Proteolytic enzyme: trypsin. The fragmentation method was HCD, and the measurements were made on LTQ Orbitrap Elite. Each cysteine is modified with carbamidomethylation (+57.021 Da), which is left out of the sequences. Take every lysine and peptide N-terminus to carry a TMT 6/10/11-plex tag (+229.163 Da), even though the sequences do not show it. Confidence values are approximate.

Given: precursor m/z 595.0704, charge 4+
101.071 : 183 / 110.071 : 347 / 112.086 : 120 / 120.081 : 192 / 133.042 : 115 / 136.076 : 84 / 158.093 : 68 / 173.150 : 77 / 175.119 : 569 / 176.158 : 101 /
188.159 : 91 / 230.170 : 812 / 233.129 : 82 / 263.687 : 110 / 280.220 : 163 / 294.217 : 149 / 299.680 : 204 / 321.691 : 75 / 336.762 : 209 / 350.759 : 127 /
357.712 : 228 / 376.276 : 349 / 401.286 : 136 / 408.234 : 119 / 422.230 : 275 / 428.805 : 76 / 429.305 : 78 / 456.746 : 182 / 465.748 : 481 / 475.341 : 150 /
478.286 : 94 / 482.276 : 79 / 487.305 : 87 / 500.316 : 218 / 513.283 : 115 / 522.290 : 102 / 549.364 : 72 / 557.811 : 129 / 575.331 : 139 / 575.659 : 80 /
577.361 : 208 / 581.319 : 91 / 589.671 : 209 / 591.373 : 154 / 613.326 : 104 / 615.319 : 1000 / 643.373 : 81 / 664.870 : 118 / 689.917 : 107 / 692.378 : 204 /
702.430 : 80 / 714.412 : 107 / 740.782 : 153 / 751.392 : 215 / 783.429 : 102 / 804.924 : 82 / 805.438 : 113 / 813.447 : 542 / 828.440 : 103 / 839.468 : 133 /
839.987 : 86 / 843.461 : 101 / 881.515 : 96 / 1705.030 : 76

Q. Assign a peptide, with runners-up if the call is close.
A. TFVHESLADVQAVCSQK (99%)

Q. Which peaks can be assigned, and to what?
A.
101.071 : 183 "immonium Q" / 110.071 : 347 "immonium H" / 112.086 : 120 "none" / 120.081 : 192 "immonium F" / 133.042 : 115 "immonium C(cam)" / 136.076 : 84 "none" / 158.093 : 68 "none" / 173.150 : 77 "none" / 175.119 : 569 "none" / 176.158 : 101 "none" /
188.159 : 91 "none" / 230.170 : 812 "whole tag" / 233.129 : 82 "none" / 263.687 : 110 "none" / 280.220 : 163 "none" / 294.217 : 149 "none" / 299.680 : 204 "none" / 321.691 : 75 "none" / 336.762 : 209 "none" / 350.759 : 127 "none" /
357.712 : 228 "b4++" / 376.276 : 349 "y1+" / 401.286 : 136 "none" / 408.234 : 119 "none" / 422.230 : 275 "b5++" / 428.805 : 76 "none" / 429.305 : 78 "none" / 456.746 : 182 "b6-H2O++" / 465.748 : 481 "b6++" / 475.341 : 150 "none" /
478.286 : 94 "b2+" / 482.276 : 79 "none" / 487.305 : 87 "y2-NH3+" / 500.316 : 218 "none" / 513.283 : 115 "b7-H2O++" / 522.290 : 102 "b7++" / 549.364 : 72 "a3+" / 557.811 : 129 "b8++" / 575.331 : 139 "none" / 575.659 : 80 "none" /
577.361 : 208 "b3+" / 581.319 : 91 "none" / 589.671 : 209 "none" / 591.373 : 154 "y3+" / 613.326 : 104 "none" / 615.319 : 1000 "b9++" / 643.373 : 81 "none" / 664.870 : 118 "none" / 689.917 : 107 "none" / 692.378 : 204 "none" /
702.430 : 80 "none" / 714.412 : 107 "b4+" / 740.782 : 153 "none" / 751.392 : 215 "y4+" / 783.429 : 102 "none" / 804.924 : 82 "b13-H2O++" / 805.438 : 113 "b13-NH3++" / 813.447 : 542 "none" / 828.440 : 103 "none" / 839.468 : 133 "none" /
839.987 : 86 "none" / 843.461 : 101 "b5+" / 881.515 : 96 "none" / 1705.030 : 76 "none"

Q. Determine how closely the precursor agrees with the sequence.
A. Theoretical m/z 595.0701; mass error +0.5 ppm.

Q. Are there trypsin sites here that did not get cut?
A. No missed sites.

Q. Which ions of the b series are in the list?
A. b2, b3, b4, b5, b6, b7, b8 and b9.

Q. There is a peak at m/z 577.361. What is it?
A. m/z 577.361 corresponds to b3+, i.e. the first 3 residues (TFV), charge 1+.